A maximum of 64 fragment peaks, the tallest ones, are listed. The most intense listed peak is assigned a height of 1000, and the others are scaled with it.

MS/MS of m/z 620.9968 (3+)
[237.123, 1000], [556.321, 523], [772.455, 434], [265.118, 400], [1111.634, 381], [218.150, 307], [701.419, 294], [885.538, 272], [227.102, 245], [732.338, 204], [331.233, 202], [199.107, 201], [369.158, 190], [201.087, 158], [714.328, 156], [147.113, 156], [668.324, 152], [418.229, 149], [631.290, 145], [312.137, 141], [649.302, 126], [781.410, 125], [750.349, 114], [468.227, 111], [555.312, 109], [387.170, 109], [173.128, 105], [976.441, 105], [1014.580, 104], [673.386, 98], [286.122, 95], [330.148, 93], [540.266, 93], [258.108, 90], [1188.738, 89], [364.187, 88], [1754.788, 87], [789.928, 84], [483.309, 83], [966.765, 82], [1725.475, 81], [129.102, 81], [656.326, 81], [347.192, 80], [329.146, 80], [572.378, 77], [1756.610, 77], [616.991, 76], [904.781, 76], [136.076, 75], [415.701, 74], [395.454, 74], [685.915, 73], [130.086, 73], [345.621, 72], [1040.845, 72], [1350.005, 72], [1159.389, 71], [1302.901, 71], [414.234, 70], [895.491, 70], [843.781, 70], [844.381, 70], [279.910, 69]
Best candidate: TYVGPMTPELAEQILAK
Match probability: 0.99
Mods: none
Chemical formula: C84H137N19O26S
Monoisotopic mass: 1859.9703 Da
Explained intensity: 71%
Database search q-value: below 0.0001
Protein: Carbamoyl phosphate synthase arginine-specific large chain, chloroplastic (CHLRE_08g358580v5, A0A2K3DGA4)
Assignments: 129.102: y1-H2O, 130.086: y1-NH3, 136.076: immonium Y, 147.113: y1, 199.107: int TP, 201.087: int AE, 218.150: y2, 227.102: int PE, 237.123: a2, 258.108: int EQ, 265.118: b2, 286.122: int GPM, 312.137: int PMT-H2O, 329.146: int AEQ, 330.148: int PMT, 331.233: y3, 364.187: b3, 387.170: int GPMT, 540.266: int PELAE, 556.321: y10(2+), 572.378: y5, 631.290: b6-H2O, 649.302: b6, 668.324: int PELAEQ, 701.419: y6, 732.338: b7-H2O, 750.349: b7, 772.455: y7, 789.928: y15-H2O(2+), 885.538: y8, 976.441: b9, 1014.580: y9, 1111.634: y10

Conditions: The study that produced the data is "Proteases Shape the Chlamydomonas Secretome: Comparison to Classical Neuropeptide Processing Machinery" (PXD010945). The biological source of the sample is Chlamydomonas reinhardtii. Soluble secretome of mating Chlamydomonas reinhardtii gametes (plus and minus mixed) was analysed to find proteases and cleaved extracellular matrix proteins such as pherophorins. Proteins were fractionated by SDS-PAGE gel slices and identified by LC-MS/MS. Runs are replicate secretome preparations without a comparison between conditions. Sample conditions: material: soluble secretome of mating gametes; extract: SDS-PAGE gel slice, tryptic digest. Enzymatic digestion was performed using trypsin. The mass spectrometer used for acquisition was Orbitrap Fusion.